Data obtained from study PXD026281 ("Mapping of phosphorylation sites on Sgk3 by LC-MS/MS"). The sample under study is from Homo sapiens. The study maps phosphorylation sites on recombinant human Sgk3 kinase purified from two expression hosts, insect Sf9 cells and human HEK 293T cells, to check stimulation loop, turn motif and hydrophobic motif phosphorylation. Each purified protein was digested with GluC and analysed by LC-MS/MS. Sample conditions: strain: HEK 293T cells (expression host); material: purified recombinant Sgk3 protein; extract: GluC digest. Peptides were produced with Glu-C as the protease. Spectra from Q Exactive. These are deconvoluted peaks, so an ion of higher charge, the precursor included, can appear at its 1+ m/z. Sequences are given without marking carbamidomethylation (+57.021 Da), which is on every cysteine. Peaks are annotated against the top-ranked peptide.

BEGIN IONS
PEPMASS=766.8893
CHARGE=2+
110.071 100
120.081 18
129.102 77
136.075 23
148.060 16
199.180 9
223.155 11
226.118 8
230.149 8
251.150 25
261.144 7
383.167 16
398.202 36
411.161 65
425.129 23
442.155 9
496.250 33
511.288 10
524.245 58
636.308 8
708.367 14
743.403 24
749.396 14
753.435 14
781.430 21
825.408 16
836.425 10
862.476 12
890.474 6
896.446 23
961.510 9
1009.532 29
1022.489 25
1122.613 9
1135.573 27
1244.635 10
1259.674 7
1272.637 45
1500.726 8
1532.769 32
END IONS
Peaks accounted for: 148.060 = y1 +E, 261.144 = y2 +L, 398.202 = y3 +H, 511.288 = y4 +L, 825.408 = y8, 896.446 = y9 +A, 1009.532 = y10 +I, 1122.613 = y11 +I, 1259.674 = y12 +H, 411.161 = b4, 524.245 = b5 +I, 708.367 = b7 +IA, 836.425 = b9 +GA, 1022.489 = b11 +GE, 1135.573 = b12 +L, 1272.637 = b13 +H, 383.167 = a4, 496.250 = a5, 1244.635 = a13, 1532.769 = precursor, 223.155 = int(HI-CO), 251.150 = int(HI), 110.071 = immonium H
Candidate peptides:
1) SGEHIIAGAGELHLE - high
Mods: none
Molecular formula: C66H105N19O23
Calculated mass: 1531.7631 Da
Mass error: +0.6 ppm
Explained intensity: 68%
Backbone bonds with an ion: 10 of 14
Protein match: Elongation factor 2 (EEF2, P13639)
Residues: 541-555
Measured neutral mass: 1531.764 Da